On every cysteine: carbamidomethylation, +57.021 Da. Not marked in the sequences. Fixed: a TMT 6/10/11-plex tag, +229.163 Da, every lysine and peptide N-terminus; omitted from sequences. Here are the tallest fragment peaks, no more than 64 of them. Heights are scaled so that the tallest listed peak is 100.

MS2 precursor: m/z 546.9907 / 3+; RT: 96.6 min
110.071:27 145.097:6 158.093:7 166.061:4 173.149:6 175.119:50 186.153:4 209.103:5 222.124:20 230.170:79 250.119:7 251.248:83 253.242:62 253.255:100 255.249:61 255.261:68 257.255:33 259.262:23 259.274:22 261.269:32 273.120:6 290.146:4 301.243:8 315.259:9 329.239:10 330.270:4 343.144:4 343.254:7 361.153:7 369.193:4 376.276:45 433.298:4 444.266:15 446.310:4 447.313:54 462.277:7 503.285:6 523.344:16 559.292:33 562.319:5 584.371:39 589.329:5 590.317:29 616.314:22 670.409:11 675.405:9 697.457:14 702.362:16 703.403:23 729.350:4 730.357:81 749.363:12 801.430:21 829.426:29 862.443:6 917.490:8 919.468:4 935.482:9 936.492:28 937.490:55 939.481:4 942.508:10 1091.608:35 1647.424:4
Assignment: VDN(+0.98)GNVIIHAK
How sure: 99%
Mods: deamidation on N3
Molecular formula: C67[13C]8H125N17[15N]2O21
Monoisotopic mass: 1637.9507 Da
Explained intensity: 35%
Cleavages seen: 10 of 10
Observed mass: 1637.950 Da
What each peak is: 110.071: H immonium | 230.170: intact tag | 301.243: a1 | 329.239: b1 | 376.276: y1 | 444.266: b2 | 447.313: y2 | 559.292: b3 | 584.371: y3 | 616.314: b4 | 697.457: y4 | 702.362: a5 | 730.357: b5 | 801.430: a6 | 829.426: b6 | 942.508: b7

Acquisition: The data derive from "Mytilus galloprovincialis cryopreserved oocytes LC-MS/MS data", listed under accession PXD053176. Sample source (organism): Mytilus galloprovincialis. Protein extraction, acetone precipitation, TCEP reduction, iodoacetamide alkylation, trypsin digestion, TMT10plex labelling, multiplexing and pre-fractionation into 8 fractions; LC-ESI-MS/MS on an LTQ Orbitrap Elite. Sample conditions: material: oocytes; multiplexed conditions: seawater control, DMSO 1.5 M, ethylene glycol 1.5 M, each cryoprotectant with flash freezing or monitored slow freezing; fraction: 4. The sample was digested using trypsin. For these measurements the instrument was LTQ Orbitrap Elite.